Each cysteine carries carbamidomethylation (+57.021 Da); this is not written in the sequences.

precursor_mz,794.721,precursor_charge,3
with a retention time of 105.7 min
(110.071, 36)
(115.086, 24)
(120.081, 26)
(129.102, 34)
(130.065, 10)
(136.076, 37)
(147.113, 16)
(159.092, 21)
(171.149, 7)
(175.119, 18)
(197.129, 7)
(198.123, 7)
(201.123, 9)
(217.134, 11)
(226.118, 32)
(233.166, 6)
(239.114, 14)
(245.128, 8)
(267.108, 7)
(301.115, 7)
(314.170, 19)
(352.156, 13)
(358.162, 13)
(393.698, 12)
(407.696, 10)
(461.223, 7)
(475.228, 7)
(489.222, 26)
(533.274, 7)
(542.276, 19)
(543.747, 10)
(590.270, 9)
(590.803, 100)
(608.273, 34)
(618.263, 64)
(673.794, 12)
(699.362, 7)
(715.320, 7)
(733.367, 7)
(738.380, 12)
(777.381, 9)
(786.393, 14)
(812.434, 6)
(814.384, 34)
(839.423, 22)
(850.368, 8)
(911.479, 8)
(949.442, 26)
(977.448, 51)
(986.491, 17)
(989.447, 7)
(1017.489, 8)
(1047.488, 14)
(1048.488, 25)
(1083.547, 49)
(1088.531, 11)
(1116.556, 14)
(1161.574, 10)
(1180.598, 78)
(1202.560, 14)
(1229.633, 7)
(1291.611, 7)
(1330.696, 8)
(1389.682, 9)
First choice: DVHHEPVYPQPPFTFSELSR
Conf.: 99%
Modifications: none | Formula: C110H156N28O32 | Calculated mass: 2381.1440 Da | Bond coverage: 11 of 19 | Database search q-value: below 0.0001 | Residues the ladder does not order: D1-H4, P9-Q10, F15-S19
Ions assigned: Imm-H at 110.071; Imm-F at 120.081; Imm-Y at 136.076; y1+ at 175.119; internal-PV at 197.129; internal-PQ-CO at 198.123; internal-LS at 201.123; internal-PF-CO at 217.134; internal-PQ at 226.118; internal-HE-CO at 239.114; internal-PF at 245.128; internal-HE at 267.108; b6++ at 358.162; b7++ at 407.696; a4+ at 461.223; b4+ at 489.222; y9-H2O++ at 533.274; y9++ at 542.276; a5+ at 590.270; y10++ at 590.803; b5+ at 618.263; b6+ at 715.320; y6+ at 738.380; a7+ at 786.393; b7+ at 814.384; y7+ at 839.423; b8+ at 977.448; y8+ at 986.491; y9+ at 1083.547; y10+ at 1180.598; b10+ at 1202.560

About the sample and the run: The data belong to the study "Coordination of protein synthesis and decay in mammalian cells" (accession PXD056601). Origin (species): Mus musculus. Digest: trypsin. Fragmentation was carried out by HCD, with Orbitrap Exploris 480 as the instrument.